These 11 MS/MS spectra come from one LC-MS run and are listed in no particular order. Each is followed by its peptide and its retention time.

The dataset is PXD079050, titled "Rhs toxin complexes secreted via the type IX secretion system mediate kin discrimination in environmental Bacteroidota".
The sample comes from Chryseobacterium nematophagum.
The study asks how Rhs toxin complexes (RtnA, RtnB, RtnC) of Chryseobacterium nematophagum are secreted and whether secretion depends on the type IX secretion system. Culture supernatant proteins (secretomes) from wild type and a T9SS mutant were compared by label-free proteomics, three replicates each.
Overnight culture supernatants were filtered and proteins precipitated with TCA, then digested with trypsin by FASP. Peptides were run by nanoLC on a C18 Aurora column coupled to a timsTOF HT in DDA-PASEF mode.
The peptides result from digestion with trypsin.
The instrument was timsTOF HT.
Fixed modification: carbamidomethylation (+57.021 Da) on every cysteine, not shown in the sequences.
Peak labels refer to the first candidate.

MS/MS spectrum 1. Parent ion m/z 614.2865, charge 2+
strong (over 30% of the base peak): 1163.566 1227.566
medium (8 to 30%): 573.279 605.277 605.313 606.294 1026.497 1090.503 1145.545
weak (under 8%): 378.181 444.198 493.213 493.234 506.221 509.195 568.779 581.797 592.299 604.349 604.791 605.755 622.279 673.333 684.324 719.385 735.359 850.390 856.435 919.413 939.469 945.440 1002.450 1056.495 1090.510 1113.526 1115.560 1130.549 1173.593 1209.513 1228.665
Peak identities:
378.181: y3 +CAK
493.213: y4 +D
606.294: y5 +I
719.385: y6 +I
856.435: y7 +H
1090.503: y9 +SM[Oxidation]
509.195: b4
622.279: b5 +I
735.359: b6 +I
850.390: b7 +D
939.469: y8-CH4SO
493.234: y8-H2O^2
605.277: parent-H2O^2
1227.566: parent
Proposed peptide: HSM[Oxidation]HIIDCAK
ID confidence: 99%
Elution time: 18.1 minutes

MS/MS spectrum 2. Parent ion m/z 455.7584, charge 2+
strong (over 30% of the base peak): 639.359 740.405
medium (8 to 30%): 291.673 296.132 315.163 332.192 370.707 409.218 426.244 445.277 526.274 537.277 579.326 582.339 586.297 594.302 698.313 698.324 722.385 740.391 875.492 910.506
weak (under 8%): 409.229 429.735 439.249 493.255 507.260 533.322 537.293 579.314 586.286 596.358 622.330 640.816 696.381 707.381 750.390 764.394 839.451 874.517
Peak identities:
332.192: y3 +QGK
445.277: y4 +L
582.339: y5 +H
291.673: y5^2
639.359: y6 +G
740.405: y7 +T
370.707: y7^2
579.326: b6
707.381: b7 +Q
764.394: b8 +G
315.163: y3-NH3
622.330: y6-NH3
722.385: y7-H2O
910.506: parent
409.218: internal LTGH
Proposed peptide: GLTGHLQGK
ID confidence: 99%
Elution time: 19.6 minutes

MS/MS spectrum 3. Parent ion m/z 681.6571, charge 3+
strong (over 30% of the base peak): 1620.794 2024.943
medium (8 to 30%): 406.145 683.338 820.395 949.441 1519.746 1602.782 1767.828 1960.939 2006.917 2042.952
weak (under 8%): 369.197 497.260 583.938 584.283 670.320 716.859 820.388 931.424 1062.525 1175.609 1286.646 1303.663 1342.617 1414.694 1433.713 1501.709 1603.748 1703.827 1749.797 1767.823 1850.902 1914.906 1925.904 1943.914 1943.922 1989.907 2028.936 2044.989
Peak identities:
369.197: y3 +GHR
497.260: y4 +Q
683.338: y5 +W
820.395: y6 +H
949.441: y7 +E
1062.525: y8 +L
1175.609: y9 +L
1303.663: y10 +Q
716.859: y11^2 +E
1519.746: y12 +S
1620.794: y13 +T
1767.823: y14 +M[Oxidation]
1914.906: y15 +F
931.424: y7-H2O
1286.646: y10-NH3
1414.694: y11-H2O
1602.782: y13-H2O
1603.748: y13-NH3
1703.827: y14-CH4SO
1749.797: y14-H2O
1850.902: y15-CH4SO
406.145: b3-NH3
1342.617: b11-H2O
2042.952: parent
Proposed peptide: QFM[Oxidation]TSEQLLEHWQGHR
ID confidence: 99%
Elution time: 37.1 minutes

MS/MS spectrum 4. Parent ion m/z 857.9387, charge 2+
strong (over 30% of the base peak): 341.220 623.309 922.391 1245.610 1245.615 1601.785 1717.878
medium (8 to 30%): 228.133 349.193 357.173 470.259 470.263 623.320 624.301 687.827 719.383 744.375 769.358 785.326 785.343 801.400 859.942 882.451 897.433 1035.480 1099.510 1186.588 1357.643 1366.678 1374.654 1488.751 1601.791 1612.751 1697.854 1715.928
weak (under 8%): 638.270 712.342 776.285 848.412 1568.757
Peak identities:
349.193: y3 +MAK
638.270: y5 +CE
785.326: y6 +F
922.391: y7 +H
1035.480: y8 +L
1245.610: y10 +PL
623.309: y10^2
1374.654: y11 +E
687.827: y11^2
744.375: y12^2 +I
1601.785: y13 +N
801.400: y13^2
228.133: b2 +LN
341.220: b3 +I
470.259: b4 +E
1366.678: b11
1568.757: b13 +MA
1357.643: y11-NH3
Proposed peptide: LNIEPLLHFCEMAK
ID confidence: 99%
Elution time: 53.3 minutes

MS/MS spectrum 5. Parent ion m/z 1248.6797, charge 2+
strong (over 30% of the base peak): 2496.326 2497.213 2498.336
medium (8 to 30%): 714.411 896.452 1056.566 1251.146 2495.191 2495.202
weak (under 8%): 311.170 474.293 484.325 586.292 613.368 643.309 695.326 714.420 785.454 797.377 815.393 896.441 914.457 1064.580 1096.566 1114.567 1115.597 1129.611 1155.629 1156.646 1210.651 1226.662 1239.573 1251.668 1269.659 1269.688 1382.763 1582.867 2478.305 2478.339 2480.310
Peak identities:
484.325: y4
613.368: y5 +E
714.411: y6 +T
785.454: y7 +A
1056.566: y10 +GDV
1155.629: y11 +V
1269.688: y12 +N
1382.763: y13 +I
1582.867: y15 +TV
586.292: b5
643.309: b6 +G
815.393: b8 +AT
914.457: b9 +V
1114.567: b11 +TV
1251.668: y12-H2O
797.377: b8-H2O
896.452: b9-H2O
1096.566: b11-H2O
1210.651: b12-NH3
2496.326: parent
Proposed peptide: LQESQGATVTVINVGDVATEPVIR
ID confidence: 99%
Elution time: 49.9 minutes

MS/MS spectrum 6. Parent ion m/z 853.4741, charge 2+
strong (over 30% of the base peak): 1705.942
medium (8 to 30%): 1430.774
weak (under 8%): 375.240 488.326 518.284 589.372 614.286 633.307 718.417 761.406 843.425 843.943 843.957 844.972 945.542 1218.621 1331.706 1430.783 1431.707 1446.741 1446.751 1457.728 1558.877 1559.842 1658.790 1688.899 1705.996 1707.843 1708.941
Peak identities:
518.284: y4
633.307: y5 +D
761.406: y6 +K
1218.621: y10
1331.706: y11 +L
1430.774: y12 +V
1558.877: y13 +K
375.240: b3 +FKV
488.326: b4 +L
589.372: b5 +T
718.417: b6 +E
945.542: b8 +NI
1446.751: b12
1559.842: b13 +L
844.972: parent-NH3^2
1705.942: parent
Proposed peptide: FKVLTENIKDEELK
ID confidence: 99%
Elution time: 33.6 minutes

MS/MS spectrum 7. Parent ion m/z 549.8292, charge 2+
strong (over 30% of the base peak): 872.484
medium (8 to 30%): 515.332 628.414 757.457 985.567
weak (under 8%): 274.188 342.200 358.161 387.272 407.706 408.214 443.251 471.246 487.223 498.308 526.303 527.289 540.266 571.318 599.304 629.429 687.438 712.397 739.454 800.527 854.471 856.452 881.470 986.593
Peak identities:
274.188: y2 +VR
387.272: y3 +L
515.332: y4 +Q
628.414: y5 +L
757.457: y6 +E
872.484: y7 +D
985.567: y8 +I
342.200: b3 +LID
471.246: b4 +E
498.308: y4-NH3
739.454: y6-H2O
854.471: y7-H2O
443.251: a4
358.161: internal IDE
Proposed peptide: LIDELQLVR
ID confidence: 99%
Elution time: 43.8 minutes

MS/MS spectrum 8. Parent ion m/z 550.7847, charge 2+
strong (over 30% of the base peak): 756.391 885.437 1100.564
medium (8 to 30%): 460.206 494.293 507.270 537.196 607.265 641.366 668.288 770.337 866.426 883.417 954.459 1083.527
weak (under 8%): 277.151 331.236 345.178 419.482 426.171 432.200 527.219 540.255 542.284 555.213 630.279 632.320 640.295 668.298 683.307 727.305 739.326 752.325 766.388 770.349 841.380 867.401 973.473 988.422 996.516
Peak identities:
331.236: y3 +LAK
494.293: y4 +Y
641.366: y5 +F
756.391: y6 +D
885.437: y7 +E
507.270: y8^2 +K
345.178: b3 +SKE
460.206: b4 +D
607.265: b5 +F
770.337: b6 +Y
883.417: b7 +L
954.459: b8 +A
996.516: y8-NH3
752.325: b6-H2O
1100.564: parent
555.213: internal EDFY
Proposed peptide: SKEDFYLAK
ID confidence: 99%
Elution time: 26.7 minutes

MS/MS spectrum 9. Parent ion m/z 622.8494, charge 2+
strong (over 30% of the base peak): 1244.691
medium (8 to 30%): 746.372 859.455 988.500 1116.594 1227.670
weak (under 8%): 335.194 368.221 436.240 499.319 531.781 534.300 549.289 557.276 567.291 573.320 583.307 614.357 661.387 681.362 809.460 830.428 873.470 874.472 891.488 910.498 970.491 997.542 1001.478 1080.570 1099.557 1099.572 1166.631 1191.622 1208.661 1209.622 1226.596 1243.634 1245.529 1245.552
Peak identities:
335.194: y3 +STK
436.240: y4 +T
583.307: y5 +F
746.372: y6 +Y
859.455: y7 +I
988.500: y8 +E
1116.594: y9 +K
499.319: b4
809.460: b6 +YF
910.498: b7 +T
997.542: b8 +S
970.491: y8-H2O
1099.572: y9-NH3
1080.570: b9-H2O
1244.691: parent
Proposed peptide: KKEIYFTSTK
ID confidence: 99%
Elution time: 21.0 minutes

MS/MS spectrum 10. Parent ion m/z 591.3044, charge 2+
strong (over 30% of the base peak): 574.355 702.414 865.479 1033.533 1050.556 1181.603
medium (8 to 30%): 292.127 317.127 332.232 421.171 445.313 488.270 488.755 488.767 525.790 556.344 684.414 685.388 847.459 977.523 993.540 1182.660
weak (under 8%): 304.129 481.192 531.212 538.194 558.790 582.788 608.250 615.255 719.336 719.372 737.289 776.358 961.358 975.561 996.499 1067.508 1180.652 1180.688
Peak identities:
332.232: y3 +GKK
445.313: y4 +L
574.355: y5 +E
702.414: y6 +Q
865.479: y7 +Y
993.540: y8 +Q
1050.556: y9 +G
317.127: b3 +MGQ
608.250: b5 +YQ
737.289: b6 +E
556.344: y5-H2O
685.388: y6-NH3
847.459: y7-H2O
488.270: y8-H2O^2
488.755: y8-NH3^2
1033.533: y9-NH3
582.788: parent-NH3^2
1181.603: parent
292.127: internal QY
421.171: internal YQE
488.767: y8-H2O^2 iso1
Proposed peptide: MGQYQELGKK
ID confidence: 99%
Elution time: 20.9 minutes

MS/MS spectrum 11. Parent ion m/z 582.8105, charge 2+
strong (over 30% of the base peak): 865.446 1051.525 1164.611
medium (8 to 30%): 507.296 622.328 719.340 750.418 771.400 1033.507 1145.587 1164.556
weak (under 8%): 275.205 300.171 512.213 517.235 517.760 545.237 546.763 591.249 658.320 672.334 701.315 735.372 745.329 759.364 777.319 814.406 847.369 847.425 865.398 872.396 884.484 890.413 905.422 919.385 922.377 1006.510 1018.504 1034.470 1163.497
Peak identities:
275.205: y2 +KK
507.296: y4 +TM
622.328: y5 +D
750.418: y6 +K
865.446: y7 +D
1051.525: y8 +W
300.171: b2 +LW
658.320: b5 +DKD
759.364: b6 +T
890.413: b7 +M
1018.504: b8 +K
1033.507: y8-H2O
872.396: b7-H2O
1164.611: parent
545.237: internal WDKD
Proposed peptide: LWDKDTMKK
ID confidence: 99%
Elution time: 20.9 minutes